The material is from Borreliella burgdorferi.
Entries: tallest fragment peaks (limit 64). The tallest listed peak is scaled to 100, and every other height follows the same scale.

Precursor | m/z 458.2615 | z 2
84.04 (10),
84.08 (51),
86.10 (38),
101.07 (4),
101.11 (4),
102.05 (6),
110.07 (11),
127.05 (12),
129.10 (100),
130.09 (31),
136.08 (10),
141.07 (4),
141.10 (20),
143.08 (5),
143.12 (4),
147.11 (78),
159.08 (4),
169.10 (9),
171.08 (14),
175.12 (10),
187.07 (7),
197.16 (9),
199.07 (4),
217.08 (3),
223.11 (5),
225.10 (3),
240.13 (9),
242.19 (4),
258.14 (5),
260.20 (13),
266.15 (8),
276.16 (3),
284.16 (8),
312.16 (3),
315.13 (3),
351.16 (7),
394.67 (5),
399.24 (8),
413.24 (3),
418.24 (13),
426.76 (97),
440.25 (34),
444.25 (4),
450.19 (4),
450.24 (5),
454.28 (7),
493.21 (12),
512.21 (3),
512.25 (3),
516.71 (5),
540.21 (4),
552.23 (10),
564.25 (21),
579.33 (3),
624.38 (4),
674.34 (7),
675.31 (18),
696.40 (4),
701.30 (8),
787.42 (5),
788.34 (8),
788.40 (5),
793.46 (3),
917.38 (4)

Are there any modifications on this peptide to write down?
Yes, it bears deamidation on N3 and deamidation on N6.

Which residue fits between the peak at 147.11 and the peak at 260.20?
The difference is 113.09, which corresponds to leucine or isoleucine (L/I), residue mass 113.08.

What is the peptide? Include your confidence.
KLN(deam)SPN(deam)LK - confident, 99%

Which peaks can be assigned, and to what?
84.08 immonium K-NH3; 86.10 immonium L/I; 101.11 a1; 129.10 y1-H2O; 130.09 y1-NH3; 147.11 y1; 242.19 b2; 260.20 y2; 444.25 b4; 674.34 y6; 787.42 y7